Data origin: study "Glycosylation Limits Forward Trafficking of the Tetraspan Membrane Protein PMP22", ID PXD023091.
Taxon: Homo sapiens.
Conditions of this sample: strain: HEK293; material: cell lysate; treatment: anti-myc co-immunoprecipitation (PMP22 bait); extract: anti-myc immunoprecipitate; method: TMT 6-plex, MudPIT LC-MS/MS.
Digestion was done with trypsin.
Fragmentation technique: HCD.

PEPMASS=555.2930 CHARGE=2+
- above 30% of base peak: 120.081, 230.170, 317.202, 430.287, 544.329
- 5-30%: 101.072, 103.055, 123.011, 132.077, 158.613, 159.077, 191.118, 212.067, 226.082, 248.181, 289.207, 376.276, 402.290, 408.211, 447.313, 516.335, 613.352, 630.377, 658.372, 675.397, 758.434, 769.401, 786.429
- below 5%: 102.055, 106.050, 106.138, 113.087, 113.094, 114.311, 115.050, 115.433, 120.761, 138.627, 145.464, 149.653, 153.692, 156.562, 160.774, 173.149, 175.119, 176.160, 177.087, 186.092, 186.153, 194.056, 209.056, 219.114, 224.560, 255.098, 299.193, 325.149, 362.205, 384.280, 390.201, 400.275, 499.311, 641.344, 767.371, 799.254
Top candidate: [+229.1629]-SLNNQFAS
Certainty: confident, 99%
Not ruled out: none found
Calculated monoisotopic mass: 1108.5716 Da
Matched intensity: 70%
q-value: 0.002
Order not shown by the fragments: none
Assignments: imm Q = 101.072, y1+ = 106.050, imm F = 120.081, y2-H2O+ = 159.077, y2+ = 177.087, internal-FA-CO = 191.118, internal-FA = 219.114, whole tag = 230.170, a1+ = 289.207, b1+ = 317.202, a2+ = 402.290, b2+ = 430.287, a3+ = 516.335, b3+ = 544.329, a4+ = 630.377, b4-NH3+ = 641.344, b4+ = 658.372, a5+ = 758.434, b5-NH3+ = 769.401, b5+ = 786.429